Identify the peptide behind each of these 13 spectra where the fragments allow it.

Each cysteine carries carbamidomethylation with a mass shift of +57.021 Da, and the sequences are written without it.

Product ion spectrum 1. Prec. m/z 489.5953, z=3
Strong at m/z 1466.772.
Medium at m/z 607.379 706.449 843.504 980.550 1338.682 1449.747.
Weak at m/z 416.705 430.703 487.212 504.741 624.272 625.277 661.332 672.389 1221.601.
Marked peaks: 607.379 y_4, 706.449 y_5, 843.504 y_6, 1338.682 y_10, 487.212 b_4, 624.272 b_5, 430.703 b_7(2+), 1221.601 b_9, 661.332 y_10-17(2+), 1466.772 prec
Likeliest peptide: KDNEHHVFK[hydroxyisobutyryl]VK
Confidence in the match: highly likely, 85%

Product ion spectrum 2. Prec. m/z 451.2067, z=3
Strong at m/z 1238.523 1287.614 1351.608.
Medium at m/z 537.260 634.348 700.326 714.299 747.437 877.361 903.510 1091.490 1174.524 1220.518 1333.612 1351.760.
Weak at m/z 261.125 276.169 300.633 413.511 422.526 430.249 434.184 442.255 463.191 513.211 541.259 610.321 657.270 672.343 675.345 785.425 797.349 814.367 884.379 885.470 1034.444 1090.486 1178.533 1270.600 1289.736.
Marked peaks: 463.191 y_4, 300.633 y_5(2+), 657.270 y_6, 714.299 y_7, 877.361 y_8, 1091.490 y_9, 1238.523 y_10, 413.511 y_10(3+), 261.125 b_2, 1174.524 y_10-64, 1220.518 y_10-18, 1178.533 b_10-18, 1351.608 prec
Likeliest peptide: LM[Oxidation]K[hydroxyisobutyryl]YGGHGYSH
Confidence in the match: highly likely, 90%

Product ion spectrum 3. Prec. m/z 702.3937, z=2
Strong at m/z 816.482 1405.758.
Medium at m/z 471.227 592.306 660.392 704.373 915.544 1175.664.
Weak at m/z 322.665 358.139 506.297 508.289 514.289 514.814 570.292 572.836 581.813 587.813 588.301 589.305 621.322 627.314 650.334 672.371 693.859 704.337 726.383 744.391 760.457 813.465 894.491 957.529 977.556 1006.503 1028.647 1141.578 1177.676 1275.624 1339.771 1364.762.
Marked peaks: 660.392 y_5, 816.482 y_7, 915.544 y_8, 1028.647 y_9, 514.814 y_9(2+), 1175.664 y_10, 588.301 b_5, 744.391 b_7, 506.297 y_9-17(2+), 358.139 b_3-18, 471.227 b_4-18, 570.292 b_5-18, 627.314 b_6-18, 726.383 b_7-18
Likeliest peptide: EVM[Oxidation]IVGVGEK[hydroxyisobutyryl]IK
Confidence in the match: less likely, 35%
Alternatives: EVM[Oxidation]IVGVGEKIK[hydroxyisobutyryl] (less likely, 5%)
Same sequence; the site is what is uncertain.

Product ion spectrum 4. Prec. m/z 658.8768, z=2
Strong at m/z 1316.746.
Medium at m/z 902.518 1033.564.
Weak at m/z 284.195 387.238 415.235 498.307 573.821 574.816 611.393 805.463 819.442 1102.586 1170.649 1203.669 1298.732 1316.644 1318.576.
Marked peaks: 498.307 y_3, 611.393 y_4, 805.463 y_6, 902.518 y_7, 1033.564 y_8, 573.821 y_9(2+), 1203.669 y_10, 284.195 b_3, 415.235 b_4, 819.442 b_8, 1170.649 b_10, 387.238 a_4, 1316.746 prec
Likeliest peptide: IGIMPGHIHK[hydroxyisobutyryl]K
Confidence in the match: highly likely, 85%

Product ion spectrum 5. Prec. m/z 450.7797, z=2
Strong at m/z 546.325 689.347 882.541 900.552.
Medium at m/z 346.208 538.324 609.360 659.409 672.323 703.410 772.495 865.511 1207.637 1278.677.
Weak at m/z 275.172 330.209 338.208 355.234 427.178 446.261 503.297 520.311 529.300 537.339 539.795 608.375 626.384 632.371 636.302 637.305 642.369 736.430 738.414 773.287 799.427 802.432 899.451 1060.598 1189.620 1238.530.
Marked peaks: 275.172 y_2, 346.208 y_3, 546.325 y_4, 659.409 y_5, 330.209 y_5(2+), 772.495 y_6, 355.234 b_3, 626.384 b_5, 529.300 y_4-17, 338.208 b_3-17, 537.339 b_4-18, 538.324 b_4-17, 608.375 b_5-18, 609.360 b_5-17, 736.430 b_6-18, 900.552 prec
Likeliest peptide: QLIK[Lactyl]AQK
Confidence in the match: more likely than not, 75%

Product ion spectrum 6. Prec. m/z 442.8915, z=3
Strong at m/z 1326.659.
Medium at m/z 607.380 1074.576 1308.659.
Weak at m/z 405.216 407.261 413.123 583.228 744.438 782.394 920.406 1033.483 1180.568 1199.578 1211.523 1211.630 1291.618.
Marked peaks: 407.261 y_3, 607.380 y_4, 744.438 y_5, 1074.576 y_8, 1211.630 y_9, 413.123 b_3, 583.228 b_5, 920.406 b_7, 1033.483 b_8, 1180.568 b_9, 1326.659 prec
Likeliest peptide: DHCVAHK[Lactyl]LFK
Confidence in the match: highly likely, 90%

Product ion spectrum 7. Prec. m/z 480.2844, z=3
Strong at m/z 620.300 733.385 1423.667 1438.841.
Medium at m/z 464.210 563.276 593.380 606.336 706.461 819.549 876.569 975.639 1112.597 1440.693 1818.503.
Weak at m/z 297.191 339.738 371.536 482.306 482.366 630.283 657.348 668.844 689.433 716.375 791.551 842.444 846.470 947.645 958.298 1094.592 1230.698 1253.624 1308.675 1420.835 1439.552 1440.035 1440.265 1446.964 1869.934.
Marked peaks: 464.210 y_4, 563.276 y_5, 620.300 y_6, 733.385 y_7, 846.470 y_8, 593.380 b_4, 297.191 b_4(2+), 706.461 b_5, 819.549 b_6, 876.569 b_7, 975.639 b_8, 689.433 b_5-17, 791.551 a_6, 947.645 a_8, 1438.841 prec
Likeliest peptide: K[hydroxyisobutyryl]KHLIIGVSSDR
Confidence in the match: less likely, 25%
Alternatives: KK[hydroxyisobutyryl]HLIIGVSSDR (less likely, 15%)
Same sequence; the site is what is uncertain.

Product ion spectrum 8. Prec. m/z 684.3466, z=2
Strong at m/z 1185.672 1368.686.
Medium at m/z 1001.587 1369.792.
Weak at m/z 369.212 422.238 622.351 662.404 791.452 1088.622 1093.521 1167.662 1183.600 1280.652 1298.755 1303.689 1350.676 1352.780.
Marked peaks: 422.238 y_3, 622.351 y_5, 1183.600 y_9, 1280.652 y_10, 1093.521 b_9
Likeliest peptide: SPAEM[Oxidation]K[hydroxyisobutyryl]SIFQK
Confidence in the match: less likely, 35%

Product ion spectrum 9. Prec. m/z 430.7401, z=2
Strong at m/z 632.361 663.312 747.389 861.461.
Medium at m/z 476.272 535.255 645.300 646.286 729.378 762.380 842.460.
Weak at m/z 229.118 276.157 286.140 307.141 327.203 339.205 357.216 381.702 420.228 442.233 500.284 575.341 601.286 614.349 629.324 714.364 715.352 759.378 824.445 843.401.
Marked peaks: 276.157 y_2, 476.272 y_3, 575.341 y_4, 632.361 y_5, 747.389 y_6, 229.118 b_2, 286.140 b_3, 714.364 b_6, 614.349 y_5-18, 729.378 y_6-18, 357.216 GVK[Lactyl] internal
Likeliest peptide: LDGVK[Lactyl]EK
Confidence in the match: more likely than not, 75%

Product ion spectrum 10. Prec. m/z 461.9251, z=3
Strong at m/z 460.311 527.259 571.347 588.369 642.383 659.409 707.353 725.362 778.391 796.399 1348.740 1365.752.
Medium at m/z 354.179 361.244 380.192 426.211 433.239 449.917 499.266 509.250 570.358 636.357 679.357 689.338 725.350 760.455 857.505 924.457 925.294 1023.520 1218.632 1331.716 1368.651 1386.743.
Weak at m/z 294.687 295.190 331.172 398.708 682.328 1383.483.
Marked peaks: 361.244 y_2, 460.311 y_3, 588.369 y_4, 294.687 y_4(2+), 659.409 y_5, 760.455 y_6, 857.505 y_7, 380.192 b_3, 527.259 b_4, 725.362 b_6, 796.399 b_7, 924.457 b_8, 1023.520 b_9, 570.358 y_4-18, 571.347 y_4-17, 642.383 y_5-17, 509.250 b_4-18, 707.353 b_6-18, 354.179 b_6-18(2+), 778.391 b_7-18, 499.266 a_4
Likeliest peptide: EHLFPTAQVK[hydroxyisobutyryl]K
Confidence in the match: more likely than not, 80%
Alternatives: EHLFPTAQVKK[hydroxyisobutyryl] (less likely, 5%)
Same sequence; the site is what is uncertain.

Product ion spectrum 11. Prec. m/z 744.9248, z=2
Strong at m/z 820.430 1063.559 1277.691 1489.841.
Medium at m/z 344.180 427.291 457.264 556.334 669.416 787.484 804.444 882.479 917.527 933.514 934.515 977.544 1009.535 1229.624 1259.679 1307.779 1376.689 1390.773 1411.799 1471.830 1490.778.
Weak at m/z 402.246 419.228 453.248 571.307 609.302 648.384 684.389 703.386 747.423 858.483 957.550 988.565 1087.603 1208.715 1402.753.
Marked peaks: 402.246 y_3, 648.384 y_5, 820.430 y_7, 933.514 y_8, 427.291 b_3, 556.334 b_4, 669.416 b_5, 1087.603 b_9, 457.264 LK[hydroxyisobutyryl]E internal
Likeliest peptide: VLK[hydroxyisobutyryl]EIDGFVLNR
Confidence in the match: about even, 40%

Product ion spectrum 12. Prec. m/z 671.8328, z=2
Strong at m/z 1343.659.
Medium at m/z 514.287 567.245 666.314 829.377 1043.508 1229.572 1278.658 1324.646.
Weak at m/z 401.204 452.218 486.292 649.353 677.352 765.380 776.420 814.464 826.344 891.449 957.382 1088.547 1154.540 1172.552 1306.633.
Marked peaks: 452.218 y_4, 567.245 y_5, 666.314 y_6, 829.377 y_7, 1043.508 y_8, 1172.552 y_9, 1229.572 y_10, 514.287 b_4, 677.352 b_5, 776.420 b_6, 891.449 b_7, 765.380 y_7-64, 1154.540 y_9-18, 486.292 a_4, 649.353 a_5, 401.204 GEK[hydroxyisobutyryl] internal
Likeliest peptide: IGEK[hydroxyisobutyryl]YVDM[Oxidation]SAK
Confidence in the match: highly likely, 90%

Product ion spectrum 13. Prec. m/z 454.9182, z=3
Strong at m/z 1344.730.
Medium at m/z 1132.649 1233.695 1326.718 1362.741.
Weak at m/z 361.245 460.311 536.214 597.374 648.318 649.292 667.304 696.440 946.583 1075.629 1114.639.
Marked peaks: 361.245 y_2, 460.311 y_3, 597.374 y_4, 696.440 y_5, 946.583 y_7, 1075.629 y_8, 1132.649 y_9, 1233.695 y_10, 667.304 b_6, 1114.639 y_9-18, 536.214 b_5-18, 649.292 b_6-18, 1362.741 prec
Likeliest peptide: ETGEHLVHVK[hydroxyisobutyryl]K
Confidence in the match: highly likely, 90%

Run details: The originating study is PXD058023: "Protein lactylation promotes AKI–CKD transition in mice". The analysed material came from Mus musculus. Protein digestion was performed with trypsin. The spectra were recorded on timsTOF Pro. Note that fragments of known charge are reported as if singly charged.